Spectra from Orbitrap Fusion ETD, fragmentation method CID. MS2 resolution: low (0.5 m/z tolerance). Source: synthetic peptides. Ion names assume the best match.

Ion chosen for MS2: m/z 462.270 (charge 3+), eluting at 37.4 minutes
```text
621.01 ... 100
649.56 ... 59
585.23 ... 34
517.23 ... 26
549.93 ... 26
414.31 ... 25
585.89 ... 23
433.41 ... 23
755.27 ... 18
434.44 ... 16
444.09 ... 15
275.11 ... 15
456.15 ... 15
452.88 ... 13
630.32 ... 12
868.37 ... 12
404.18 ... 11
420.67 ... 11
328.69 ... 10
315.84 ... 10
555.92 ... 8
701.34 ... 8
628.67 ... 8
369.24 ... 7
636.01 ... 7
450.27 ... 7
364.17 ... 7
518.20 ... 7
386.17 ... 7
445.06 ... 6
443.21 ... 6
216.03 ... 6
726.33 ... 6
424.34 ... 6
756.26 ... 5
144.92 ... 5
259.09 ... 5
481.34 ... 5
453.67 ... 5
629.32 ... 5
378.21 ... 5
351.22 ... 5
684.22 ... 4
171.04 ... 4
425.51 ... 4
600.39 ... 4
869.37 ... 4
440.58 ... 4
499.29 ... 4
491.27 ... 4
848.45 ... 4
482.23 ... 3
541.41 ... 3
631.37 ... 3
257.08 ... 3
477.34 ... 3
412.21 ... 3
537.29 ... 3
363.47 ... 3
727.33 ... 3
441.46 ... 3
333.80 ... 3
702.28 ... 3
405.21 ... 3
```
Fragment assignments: [(144.92, "b2+"), (216.03, "b3+"), (257.08, "y2-H2O+"), (275.11, "y2+"), (315.84, "y5++"), (351.22, "y6++"), (378.21, "b8++"), (386.17, "y3-H2O+"), (404.18, "y3+"), (405.21, "y3+ 13C"), (414.31, "y11+++"), (433.41, "y12+++"), (456.15, "parent-H2O+++"), (481.34, "y8++"), (491.27, "b10++"), (517.23, "y4+"), (518.20, "y4+ 13C"), (537.29, "b6+"), (549.93, "y9++"), (555.92, "b11++"), (585.23, "y10++"), (621.01, "y11++"), (630.32, "y5+"), (631.37, "y5+ 13C"), (649.56, "y12++"), (684.22, "b7+"), (701.34, "y6+"), (702.28, "y6+ 13C"), (755.27, "b8+"), (756.26, "b8+ 13C"), (848.45, "y7+"), (868.37, "b9+"), (869.37, "b9+ 13C")]
Proposed sequence: SGAAHLFALLEKK
Confidence in the match: high
Other possibilities: nothing close
Molecular formula: C64H105N17O17; Explained intensity: 70%; Backbone bonds with an ion: 11 of 12; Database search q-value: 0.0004; Observed mass: 1383.788 Da